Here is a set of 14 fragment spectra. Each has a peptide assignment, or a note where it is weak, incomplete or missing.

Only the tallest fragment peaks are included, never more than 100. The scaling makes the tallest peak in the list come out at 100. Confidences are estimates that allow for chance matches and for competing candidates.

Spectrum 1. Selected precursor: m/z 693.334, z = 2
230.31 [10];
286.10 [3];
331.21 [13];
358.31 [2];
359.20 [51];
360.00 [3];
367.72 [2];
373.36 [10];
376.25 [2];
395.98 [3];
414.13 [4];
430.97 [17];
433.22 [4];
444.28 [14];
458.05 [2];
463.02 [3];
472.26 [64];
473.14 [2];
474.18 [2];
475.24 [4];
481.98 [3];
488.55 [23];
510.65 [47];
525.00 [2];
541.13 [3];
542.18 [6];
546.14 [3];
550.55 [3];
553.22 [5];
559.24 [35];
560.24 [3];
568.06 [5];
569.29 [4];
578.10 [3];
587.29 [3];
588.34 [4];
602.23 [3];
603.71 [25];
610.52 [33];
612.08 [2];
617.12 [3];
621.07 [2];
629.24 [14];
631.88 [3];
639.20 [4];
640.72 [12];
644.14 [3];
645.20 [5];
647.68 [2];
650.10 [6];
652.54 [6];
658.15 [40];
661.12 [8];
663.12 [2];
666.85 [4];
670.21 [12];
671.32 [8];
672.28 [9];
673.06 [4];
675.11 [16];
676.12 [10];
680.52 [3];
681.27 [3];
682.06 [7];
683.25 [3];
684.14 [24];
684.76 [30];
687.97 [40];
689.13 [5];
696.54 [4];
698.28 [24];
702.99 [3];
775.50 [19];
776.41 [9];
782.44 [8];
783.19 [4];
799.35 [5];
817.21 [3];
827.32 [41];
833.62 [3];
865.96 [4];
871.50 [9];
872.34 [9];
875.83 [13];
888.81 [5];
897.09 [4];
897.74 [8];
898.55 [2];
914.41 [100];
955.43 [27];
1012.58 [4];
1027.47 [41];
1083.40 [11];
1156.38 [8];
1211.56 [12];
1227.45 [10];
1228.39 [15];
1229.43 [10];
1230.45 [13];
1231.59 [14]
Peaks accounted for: no assignments
Candidate: unassigned

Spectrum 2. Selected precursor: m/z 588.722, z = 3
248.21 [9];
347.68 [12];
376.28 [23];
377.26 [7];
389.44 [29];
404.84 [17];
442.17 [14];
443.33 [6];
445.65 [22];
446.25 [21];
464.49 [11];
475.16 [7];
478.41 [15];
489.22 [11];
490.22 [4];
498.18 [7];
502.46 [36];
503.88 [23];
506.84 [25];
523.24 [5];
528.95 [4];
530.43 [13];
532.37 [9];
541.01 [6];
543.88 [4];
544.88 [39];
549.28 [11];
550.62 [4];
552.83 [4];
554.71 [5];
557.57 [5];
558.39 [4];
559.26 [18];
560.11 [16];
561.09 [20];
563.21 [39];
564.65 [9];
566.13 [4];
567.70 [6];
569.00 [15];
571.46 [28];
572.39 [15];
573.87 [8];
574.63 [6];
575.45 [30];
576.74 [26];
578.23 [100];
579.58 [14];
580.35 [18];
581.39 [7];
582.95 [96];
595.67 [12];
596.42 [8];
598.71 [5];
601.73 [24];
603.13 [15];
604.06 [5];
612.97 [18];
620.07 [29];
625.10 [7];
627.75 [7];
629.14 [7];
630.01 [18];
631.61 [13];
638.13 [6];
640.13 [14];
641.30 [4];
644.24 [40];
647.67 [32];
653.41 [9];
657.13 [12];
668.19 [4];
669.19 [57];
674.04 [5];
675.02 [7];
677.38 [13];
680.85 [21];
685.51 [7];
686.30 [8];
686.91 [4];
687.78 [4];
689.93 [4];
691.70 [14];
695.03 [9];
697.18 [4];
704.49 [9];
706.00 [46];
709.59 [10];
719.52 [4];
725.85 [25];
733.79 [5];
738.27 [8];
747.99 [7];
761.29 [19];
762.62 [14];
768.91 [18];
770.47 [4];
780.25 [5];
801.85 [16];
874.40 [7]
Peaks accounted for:
- 376.28: y1
- 489.22: y2
- 647.67: y4
- 761.29: y5
- 563.21: y8²⁺
- 389.44: b5²⁺
- 502.46: b7²⁺
- 695.03: b11²⁺
- 582.95: prec-H2O³⁺
- 377.26: y1+i
- 490.22: y2+i
Candidate: (+229.16)-LAILHLINGTIK(+229.16)
Posterior probability: 30%
Other candidates: other [70%]

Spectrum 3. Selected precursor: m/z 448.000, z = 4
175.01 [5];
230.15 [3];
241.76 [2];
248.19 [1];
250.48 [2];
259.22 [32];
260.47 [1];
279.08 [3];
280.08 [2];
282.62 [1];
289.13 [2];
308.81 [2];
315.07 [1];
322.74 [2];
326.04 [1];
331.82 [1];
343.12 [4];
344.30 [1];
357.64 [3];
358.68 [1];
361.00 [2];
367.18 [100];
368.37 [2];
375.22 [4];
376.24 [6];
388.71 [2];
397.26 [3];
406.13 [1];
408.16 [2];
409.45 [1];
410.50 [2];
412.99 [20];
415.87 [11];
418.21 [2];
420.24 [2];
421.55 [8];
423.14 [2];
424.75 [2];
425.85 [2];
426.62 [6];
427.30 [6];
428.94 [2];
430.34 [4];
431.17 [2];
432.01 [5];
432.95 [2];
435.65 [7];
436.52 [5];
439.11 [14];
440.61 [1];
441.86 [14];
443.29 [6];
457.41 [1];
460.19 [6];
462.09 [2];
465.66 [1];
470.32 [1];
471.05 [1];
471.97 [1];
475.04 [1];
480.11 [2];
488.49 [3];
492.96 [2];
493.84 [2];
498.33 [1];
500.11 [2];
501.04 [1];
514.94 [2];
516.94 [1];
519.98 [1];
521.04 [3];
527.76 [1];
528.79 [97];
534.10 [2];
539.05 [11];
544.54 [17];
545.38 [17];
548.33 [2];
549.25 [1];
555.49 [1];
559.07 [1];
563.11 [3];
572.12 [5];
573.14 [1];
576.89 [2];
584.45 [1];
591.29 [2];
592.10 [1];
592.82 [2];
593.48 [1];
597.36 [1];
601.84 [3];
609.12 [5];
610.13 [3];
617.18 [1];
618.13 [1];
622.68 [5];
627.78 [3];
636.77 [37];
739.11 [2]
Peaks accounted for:
- 175.01: y1
- 259.22: y3²⁺
- 367.18: y5²⁺
- 424.75: y6²⁺
- 460.19: y7²⁺
- 601.84: y10²⁺
- 528.79: b6²⁺
- 636.77: b8²⁺
- 539.05: b10³⁺
- 415.87: y6-H2O²⁺
Candidate: (+229.16)-K(+229.16)GPEADSEWRR
Posterior probability: 90%
Taxon: Mus musculus | Order not fixed by the main ion series: G2-E4, S7-E8, W9-R10

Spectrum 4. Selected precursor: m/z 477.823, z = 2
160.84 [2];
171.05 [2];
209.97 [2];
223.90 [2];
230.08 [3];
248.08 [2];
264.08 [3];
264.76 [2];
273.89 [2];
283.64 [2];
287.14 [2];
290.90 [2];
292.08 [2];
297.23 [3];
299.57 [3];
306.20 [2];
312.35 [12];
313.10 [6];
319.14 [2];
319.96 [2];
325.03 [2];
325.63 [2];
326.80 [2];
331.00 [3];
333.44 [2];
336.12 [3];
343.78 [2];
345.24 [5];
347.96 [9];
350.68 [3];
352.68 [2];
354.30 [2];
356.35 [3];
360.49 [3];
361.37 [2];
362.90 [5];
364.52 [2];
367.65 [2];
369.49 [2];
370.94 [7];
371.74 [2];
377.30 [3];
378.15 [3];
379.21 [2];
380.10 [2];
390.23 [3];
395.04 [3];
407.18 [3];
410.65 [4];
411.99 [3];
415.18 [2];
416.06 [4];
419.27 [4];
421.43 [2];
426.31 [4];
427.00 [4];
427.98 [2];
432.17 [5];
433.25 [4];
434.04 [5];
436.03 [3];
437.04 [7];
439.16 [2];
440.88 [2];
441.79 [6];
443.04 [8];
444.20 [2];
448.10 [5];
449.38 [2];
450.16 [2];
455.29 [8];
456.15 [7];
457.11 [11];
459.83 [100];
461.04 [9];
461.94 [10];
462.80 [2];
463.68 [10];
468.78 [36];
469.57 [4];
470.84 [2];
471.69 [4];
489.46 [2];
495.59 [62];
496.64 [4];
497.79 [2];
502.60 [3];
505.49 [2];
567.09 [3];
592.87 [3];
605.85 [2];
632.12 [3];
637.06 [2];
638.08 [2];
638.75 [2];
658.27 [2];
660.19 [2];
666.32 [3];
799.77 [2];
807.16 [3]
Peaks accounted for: no assignments
Candidate: none found

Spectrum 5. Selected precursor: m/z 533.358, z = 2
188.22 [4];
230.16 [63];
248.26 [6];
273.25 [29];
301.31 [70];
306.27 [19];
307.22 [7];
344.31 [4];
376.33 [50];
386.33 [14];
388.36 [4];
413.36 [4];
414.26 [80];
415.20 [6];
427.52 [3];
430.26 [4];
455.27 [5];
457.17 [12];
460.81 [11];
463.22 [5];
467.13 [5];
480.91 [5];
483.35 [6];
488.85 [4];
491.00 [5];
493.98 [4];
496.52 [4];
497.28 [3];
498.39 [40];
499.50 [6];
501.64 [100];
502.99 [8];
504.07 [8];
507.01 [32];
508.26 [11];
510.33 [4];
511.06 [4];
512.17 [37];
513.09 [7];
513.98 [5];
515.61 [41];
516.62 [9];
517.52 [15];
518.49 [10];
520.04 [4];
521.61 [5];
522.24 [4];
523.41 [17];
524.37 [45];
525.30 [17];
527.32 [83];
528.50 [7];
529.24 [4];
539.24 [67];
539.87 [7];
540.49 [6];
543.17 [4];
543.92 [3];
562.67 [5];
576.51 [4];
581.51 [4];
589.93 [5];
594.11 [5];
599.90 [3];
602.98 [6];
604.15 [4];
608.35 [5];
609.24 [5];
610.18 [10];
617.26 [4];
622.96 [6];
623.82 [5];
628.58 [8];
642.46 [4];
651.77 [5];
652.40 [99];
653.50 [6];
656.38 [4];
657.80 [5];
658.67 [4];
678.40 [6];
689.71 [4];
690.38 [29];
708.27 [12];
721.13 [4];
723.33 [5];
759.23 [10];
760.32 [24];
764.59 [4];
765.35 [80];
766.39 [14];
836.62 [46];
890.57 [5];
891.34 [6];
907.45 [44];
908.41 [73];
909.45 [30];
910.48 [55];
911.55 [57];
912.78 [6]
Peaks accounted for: no assignments
Candidate: none found

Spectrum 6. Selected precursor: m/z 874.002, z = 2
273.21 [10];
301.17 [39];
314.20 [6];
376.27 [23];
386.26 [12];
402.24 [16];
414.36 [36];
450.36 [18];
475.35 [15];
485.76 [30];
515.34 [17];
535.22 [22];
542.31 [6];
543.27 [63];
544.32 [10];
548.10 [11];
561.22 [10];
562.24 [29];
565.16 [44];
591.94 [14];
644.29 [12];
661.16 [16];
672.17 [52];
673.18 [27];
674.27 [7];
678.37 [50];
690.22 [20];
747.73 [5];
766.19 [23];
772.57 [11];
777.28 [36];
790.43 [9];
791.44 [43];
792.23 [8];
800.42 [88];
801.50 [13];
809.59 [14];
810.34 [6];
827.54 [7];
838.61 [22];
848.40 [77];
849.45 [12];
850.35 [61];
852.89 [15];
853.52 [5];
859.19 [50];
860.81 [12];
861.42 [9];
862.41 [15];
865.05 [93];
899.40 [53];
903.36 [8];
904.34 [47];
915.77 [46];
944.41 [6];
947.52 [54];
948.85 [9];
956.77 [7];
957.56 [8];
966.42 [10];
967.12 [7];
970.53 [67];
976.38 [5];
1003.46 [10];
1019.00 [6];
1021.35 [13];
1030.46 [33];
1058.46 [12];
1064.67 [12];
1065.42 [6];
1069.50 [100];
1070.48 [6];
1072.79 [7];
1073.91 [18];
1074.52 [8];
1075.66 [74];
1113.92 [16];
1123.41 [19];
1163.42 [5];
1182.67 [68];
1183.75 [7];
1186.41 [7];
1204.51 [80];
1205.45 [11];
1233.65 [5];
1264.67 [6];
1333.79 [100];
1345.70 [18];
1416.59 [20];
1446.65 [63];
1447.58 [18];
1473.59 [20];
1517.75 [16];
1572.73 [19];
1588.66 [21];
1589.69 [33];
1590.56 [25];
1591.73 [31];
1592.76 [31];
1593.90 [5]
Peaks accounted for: no assignments
Candidate: not identified

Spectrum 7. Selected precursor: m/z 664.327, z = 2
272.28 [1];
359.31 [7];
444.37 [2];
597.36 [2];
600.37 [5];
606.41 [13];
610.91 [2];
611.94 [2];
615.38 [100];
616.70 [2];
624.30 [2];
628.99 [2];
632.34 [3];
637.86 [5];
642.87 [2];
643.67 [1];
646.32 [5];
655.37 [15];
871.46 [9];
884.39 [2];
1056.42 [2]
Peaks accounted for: no assignments
Candidate: not identified

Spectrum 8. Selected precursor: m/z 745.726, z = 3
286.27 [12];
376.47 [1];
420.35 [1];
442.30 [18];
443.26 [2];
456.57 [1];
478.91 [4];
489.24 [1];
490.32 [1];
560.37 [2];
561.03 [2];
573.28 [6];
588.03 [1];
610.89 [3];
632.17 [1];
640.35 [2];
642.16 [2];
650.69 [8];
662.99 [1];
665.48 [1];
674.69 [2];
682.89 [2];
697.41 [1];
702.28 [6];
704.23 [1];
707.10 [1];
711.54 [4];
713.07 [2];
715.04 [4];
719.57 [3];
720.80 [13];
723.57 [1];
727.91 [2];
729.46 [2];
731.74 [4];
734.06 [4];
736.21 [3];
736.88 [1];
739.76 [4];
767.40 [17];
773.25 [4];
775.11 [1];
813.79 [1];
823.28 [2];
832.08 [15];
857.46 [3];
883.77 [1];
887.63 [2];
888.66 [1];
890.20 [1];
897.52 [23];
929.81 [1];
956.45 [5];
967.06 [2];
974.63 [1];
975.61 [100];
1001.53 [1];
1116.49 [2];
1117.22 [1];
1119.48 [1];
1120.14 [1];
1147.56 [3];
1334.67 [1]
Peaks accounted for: no assignments
Candidate: unidentified

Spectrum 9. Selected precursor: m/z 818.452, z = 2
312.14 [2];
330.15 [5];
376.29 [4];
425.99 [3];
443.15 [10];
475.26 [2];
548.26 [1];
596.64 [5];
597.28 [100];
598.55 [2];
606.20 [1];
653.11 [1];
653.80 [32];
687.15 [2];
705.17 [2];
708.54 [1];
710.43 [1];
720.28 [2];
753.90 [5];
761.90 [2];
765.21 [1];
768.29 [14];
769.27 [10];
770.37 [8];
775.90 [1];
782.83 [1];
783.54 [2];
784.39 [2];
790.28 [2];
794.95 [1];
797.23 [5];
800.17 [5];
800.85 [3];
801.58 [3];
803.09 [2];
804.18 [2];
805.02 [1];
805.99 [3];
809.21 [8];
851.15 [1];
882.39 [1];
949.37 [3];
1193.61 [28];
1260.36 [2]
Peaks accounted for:
- 376.29: y1
- 475.26: y2
- 768.29: y5
- 949.37: y6
- 1193.61: y8
- 597.28: y8²⁺
- 653.80: y9²⁺
- 753.90: y11²⁺
- 330.15: b3
- 443.15: b4
- 1260.36: b11
- 312.14: b3-H2O
- 809.21: prec-H2O²⁺
Candidate: (+42.01)-SSILPFT(+79.97)PPVVK(+229.16)
Posterior probability: 99%
Taxon: Mus musculus | Order not fixed by the main ion series: S2-I3, P5-F6, P8-V10

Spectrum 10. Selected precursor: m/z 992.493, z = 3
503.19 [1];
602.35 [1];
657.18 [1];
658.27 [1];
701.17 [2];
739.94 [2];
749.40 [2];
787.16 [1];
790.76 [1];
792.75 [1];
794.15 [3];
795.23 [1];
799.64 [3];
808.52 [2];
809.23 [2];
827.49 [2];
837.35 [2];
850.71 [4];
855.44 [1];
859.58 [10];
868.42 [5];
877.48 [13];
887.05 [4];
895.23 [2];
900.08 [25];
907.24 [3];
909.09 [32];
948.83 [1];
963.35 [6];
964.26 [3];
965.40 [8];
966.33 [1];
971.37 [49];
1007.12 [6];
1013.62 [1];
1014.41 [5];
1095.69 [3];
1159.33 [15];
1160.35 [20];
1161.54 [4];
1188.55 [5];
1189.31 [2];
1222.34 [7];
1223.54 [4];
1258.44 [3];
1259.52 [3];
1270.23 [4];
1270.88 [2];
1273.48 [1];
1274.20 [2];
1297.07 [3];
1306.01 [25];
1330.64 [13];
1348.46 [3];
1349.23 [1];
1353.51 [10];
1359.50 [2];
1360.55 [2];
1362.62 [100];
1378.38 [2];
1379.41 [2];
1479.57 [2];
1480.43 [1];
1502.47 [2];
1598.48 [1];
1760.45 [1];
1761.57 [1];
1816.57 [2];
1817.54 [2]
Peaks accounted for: no assignments
Candidate: not identified

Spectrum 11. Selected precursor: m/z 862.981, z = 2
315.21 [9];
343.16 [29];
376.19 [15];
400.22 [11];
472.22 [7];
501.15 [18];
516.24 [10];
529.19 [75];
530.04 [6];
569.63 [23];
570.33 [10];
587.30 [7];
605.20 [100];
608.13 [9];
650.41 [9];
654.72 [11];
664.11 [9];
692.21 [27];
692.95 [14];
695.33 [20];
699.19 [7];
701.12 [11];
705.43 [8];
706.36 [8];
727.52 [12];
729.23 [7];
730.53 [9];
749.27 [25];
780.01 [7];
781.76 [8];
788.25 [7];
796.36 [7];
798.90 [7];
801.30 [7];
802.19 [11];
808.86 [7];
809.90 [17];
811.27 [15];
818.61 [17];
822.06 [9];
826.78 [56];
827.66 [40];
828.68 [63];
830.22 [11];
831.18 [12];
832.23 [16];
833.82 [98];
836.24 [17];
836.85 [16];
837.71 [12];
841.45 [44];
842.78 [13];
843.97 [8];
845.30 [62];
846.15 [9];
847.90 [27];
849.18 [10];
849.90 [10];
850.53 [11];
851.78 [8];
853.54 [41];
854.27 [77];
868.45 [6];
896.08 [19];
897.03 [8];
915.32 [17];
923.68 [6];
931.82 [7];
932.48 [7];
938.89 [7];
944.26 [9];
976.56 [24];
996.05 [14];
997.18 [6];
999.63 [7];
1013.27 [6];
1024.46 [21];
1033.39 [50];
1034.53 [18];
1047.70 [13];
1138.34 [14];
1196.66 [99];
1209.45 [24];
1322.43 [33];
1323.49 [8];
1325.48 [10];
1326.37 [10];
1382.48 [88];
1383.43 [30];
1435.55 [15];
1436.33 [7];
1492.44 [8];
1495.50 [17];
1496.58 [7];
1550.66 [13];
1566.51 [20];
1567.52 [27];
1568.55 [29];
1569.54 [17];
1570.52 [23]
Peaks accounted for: no assignments
Candidate: not identified

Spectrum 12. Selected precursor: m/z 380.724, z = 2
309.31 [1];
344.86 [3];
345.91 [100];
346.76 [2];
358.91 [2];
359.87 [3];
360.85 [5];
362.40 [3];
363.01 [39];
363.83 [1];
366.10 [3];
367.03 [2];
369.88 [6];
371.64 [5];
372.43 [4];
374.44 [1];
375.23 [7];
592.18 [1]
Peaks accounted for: no assignments
Candidate: not identified

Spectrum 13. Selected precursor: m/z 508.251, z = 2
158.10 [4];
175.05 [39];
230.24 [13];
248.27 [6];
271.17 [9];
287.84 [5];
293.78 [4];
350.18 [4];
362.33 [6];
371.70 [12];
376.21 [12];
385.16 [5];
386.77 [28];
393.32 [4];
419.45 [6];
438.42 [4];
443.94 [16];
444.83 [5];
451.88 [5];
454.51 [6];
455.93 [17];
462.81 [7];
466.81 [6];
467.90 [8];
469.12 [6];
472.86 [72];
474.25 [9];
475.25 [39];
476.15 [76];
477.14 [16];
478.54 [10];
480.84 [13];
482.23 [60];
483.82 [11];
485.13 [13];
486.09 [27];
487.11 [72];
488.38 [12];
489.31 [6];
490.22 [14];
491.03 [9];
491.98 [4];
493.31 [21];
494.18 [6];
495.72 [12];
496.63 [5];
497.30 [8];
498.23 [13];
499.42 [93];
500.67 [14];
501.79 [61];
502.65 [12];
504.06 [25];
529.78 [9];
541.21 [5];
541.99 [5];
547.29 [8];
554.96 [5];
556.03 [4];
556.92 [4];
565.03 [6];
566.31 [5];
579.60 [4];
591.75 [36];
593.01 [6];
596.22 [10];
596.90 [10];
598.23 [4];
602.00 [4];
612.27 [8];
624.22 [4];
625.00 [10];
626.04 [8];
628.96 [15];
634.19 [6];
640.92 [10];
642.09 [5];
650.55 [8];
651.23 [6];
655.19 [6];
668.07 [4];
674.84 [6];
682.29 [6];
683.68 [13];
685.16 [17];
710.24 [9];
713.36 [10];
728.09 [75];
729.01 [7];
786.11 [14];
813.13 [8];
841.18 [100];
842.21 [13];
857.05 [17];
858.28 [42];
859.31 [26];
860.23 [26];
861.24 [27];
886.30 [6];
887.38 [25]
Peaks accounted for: no assignments
Candidate: unknown

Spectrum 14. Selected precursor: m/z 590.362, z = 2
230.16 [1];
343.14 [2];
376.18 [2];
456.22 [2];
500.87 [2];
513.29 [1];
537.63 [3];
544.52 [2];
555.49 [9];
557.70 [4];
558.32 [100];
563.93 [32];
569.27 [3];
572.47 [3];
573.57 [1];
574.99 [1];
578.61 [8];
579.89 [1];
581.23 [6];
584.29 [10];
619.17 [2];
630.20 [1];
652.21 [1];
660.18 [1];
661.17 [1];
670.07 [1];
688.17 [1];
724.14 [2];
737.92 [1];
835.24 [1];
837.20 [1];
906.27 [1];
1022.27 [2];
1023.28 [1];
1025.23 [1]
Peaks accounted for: no assignments
Candidate: unidentified

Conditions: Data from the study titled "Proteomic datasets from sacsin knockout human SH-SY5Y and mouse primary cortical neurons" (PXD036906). Source species: Mus musculus. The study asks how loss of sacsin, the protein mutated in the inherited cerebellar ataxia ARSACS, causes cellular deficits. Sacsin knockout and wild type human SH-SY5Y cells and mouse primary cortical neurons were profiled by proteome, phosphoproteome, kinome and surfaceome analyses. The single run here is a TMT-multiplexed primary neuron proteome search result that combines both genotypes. Digested with trypsin. Ion dissociation was performed by CID. The fragment scans are low resolution (about ±0.5 m/z).